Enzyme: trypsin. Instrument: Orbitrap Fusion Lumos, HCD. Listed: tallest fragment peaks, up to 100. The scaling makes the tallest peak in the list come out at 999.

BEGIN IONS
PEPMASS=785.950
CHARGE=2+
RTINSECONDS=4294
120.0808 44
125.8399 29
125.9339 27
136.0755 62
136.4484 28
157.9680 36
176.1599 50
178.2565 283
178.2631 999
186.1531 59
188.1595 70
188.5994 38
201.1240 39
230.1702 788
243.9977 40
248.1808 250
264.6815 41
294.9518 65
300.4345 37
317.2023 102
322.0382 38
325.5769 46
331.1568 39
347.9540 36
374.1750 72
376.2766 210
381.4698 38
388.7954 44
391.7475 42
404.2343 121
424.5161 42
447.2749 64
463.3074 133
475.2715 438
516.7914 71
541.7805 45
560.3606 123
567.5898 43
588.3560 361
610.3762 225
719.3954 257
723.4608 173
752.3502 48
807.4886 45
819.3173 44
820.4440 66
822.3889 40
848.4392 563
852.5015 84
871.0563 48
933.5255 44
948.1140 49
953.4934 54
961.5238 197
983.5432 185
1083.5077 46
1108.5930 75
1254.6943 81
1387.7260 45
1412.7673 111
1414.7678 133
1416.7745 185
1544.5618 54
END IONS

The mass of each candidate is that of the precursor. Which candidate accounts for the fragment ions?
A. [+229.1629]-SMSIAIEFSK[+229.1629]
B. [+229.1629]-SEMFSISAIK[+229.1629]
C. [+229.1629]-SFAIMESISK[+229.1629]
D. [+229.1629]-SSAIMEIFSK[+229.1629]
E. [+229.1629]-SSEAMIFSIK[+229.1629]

D, [+229.1629]-SSAIMEIFSK[+229.1629]. The b and y ion matches total 9 for A, 3 for B, 5 for C, 15 for D and 6 for E.

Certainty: almost certain, 99%
Explained peaks:
120.0808  immonium F
230.1702  whole tag
317.2023  b1
374.1750  internal-IME
376.2766  y1
404.2343  b2
447.2749  a3
463.3074  y2
475.2715  b3
560.3606  a4
588.3560  b4
610.3762  y3
719.3954  b5
723.4608  y4
820.4440  a6
848.4392  b6
852.5015  y5
933.5255  a7
961.5238  b7
983.5432  y6
1108.5930  b8
1254.6943  y9